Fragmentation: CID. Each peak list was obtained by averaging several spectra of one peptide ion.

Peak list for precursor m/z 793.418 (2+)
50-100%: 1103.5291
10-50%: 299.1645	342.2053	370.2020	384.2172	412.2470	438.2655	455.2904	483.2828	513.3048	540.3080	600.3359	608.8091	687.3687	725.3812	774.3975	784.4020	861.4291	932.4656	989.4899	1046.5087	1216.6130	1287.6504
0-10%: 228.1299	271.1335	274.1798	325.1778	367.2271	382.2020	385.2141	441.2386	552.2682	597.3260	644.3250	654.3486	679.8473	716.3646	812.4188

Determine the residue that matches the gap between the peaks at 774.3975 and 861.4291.
The gap comes to 87.0316. The residue that fits is serine (S), residue mass 87.0320.

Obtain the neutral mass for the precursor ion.
1584.821 Da, calculated as (m/z − 1.00728) × 2.

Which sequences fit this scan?
1. GVAAALGGGASSSSPAAVR: 0.99

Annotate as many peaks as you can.
228.13 -> b3; 274.18 -> y2; 299.16 -> b4; 342.21 -> a5; 370.20 -> b5; 455.29 -> a6; 483.28 -> b6; 513.30 -> y5; 540.31 -> b7; 552.27 -> y13 2+; 597.33 -> b8; 600.34 -> y6; 608.81 -> y14 2+; 644.33 -> y15 2+; 654.35 -> b9; 679.85 -> y16 2+; 687.37 -> y7; 725.38 -> b10; 774.40 -> y8; 784.40 -> parent-H2O 2+; 812.42 -> b11; 861.43 -> y9; 932.47 -> y10; 989.49 -> y11; 1046.51 -> y12; 1103.53 -> y13; 1216.61 -> y14; 1287.65 -> y15

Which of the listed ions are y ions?
y2, y5, y6, y7, y8, y9, y10, y11, y12, y13, y14, y15 and y16.

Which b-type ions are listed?
b3, b4, b5, b6, b7, b8, b9, b10 and b11.